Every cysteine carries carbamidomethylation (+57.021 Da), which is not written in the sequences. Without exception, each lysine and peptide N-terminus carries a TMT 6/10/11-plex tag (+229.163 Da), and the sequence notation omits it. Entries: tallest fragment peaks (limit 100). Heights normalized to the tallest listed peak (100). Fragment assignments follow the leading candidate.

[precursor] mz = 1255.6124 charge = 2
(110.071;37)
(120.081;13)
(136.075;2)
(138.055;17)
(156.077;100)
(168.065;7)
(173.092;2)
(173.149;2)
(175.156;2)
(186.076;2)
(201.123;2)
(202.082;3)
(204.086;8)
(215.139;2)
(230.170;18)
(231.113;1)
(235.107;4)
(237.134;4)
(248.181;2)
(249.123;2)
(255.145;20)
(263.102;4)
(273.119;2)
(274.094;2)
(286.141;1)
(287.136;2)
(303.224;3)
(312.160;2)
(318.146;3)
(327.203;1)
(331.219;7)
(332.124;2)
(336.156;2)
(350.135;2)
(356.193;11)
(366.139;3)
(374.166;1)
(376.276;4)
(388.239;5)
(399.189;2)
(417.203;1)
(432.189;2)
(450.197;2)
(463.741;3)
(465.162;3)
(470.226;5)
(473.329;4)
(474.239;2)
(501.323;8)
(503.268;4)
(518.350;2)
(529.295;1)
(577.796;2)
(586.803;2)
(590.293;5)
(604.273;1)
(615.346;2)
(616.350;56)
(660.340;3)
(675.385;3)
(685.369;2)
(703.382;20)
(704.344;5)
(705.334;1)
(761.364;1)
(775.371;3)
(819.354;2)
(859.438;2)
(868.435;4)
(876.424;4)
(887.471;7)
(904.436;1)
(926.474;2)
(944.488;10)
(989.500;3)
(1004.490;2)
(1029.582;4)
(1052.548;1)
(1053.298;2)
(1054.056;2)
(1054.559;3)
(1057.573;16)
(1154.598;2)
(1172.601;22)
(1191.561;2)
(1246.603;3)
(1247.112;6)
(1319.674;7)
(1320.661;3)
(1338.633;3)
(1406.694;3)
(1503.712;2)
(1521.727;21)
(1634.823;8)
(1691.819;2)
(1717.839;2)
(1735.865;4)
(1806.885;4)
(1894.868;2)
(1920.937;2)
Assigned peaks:
156.077,y1 +H
255.145,y2 +V
356.193,y3 +T
503.268,y4 +F
590.293,y5 +S
704.344,y6 +N
775.371,y7 +A
876.424,y8 +T
989.500,y9 +I
1191.561,y11 +SD
1338.633,y12 +F
904.436,y17^2
1894.868,y18 +S
331.219,b1 +T
388.239,b2 +G
501.323,b3 +L
616.350,b4 +D
703.382,b5 +S
887.471,b7 +PS
944.488,b8 +G
1057.573,b9 +I
1172.601,b10 +D
1319.674,b11 +F
1406.694,b12 +S
1521.727,b13 +D
1634.823,b14 +I
1735.865,b15 +T
1806.885,b16 +A
1920.937,b17 +N
237.134,y2-18
685.369,b5-18
926.474,b8-18
1154.598,b10-18
1503.712,b13-18
1717.839,b15-18
303.224,a1
473.329,a3
675.385,a5
1029.582,a9
1246.603,p-18^2
1247.112,p-17^2
173.092,internal TA
201.123,internal TV
202.082,internal NS
215.139,internal IT
231.113,internal FT-18
235.107,internal FS
249.123,internal FT
263.102,internal DF
273.119,internal ANS
286.141,internal GLD
287.136,internal TAN
318.146,internal SFT-18
332.124,internal DFS-18
336.156,internal SFT
350.135,internal DFS
374.166,internal TANS
450.197,internal NSFT
465.162,internal DFSD
470.226,internal PSGID
110.071,imm. H
120.081,imm. F
230.170,tag ion
Possible sequences: {"TGLDSPSGIDFSDITANSFTVH": 0.99}
Molecular formula: C107[13C]4H169N26[15N]O39
Precursor mass error: -2.9 ppm
Intensity explained: 83%
Bonds covered: 20 of 21
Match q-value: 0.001
Neutral mass: 2509.210 Da

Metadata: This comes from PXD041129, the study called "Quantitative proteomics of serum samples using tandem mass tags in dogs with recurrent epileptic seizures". The sample analysed here came from Canis lupus. Sample conditions: material: serum. Enzymatic digestion was performed using trypsin. Acquired on Q Exactive.